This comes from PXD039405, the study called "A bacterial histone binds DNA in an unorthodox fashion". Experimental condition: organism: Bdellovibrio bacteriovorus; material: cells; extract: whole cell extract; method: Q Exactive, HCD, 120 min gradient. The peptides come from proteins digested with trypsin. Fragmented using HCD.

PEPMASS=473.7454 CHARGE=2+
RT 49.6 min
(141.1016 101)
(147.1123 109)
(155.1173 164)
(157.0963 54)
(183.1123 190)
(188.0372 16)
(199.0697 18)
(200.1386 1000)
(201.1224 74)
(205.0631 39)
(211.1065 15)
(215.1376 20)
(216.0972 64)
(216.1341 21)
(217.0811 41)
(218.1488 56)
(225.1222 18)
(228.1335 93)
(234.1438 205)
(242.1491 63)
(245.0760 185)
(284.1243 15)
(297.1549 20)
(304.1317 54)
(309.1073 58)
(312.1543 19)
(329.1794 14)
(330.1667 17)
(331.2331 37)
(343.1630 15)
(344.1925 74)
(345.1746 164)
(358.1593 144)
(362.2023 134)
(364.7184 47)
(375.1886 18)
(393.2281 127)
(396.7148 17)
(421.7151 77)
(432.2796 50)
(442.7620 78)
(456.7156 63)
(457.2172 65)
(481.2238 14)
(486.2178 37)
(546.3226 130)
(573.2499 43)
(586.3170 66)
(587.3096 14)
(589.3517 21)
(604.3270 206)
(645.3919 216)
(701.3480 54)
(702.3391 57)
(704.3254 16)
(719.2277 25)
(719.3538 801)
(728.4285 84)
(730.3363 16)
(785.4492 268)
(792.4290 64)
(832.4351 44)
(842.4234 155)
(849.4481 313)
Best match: NIDELQSK (99%)
Modifications: none
Molecular formula: C39H67N11O16
Precursor error: -0.5 ppm
Explained intensity: 55%
Protein match: Inosine-5'-monophosphate dehydrogenase (guaB, Q6MLD1)
Annotated peaks: {"y1": 147.1123, "a2": 200.1386, "b2-NH3": 211.1065, "int QS": 216.0972, "y2-H2O": 216.1341, "int DE-CO": 217.0811, "b2": 228.1335, "y2": 234.1438, "int LQ": 242.1491, "int DE": 245.0760, "int LQS": 329.1794, "b3": 343.1630, "y3-H2O": 344.1925, "y3-NH3": 345.1746, "int IDE": 358.1593, "y3": 362.2023, "int DELQ": 486.2178, "y5-H2O": 586.3170, "y5": 604.3270, "y6-H2O": 701.3480, "y6": 719.3538, "y7": 832.4351}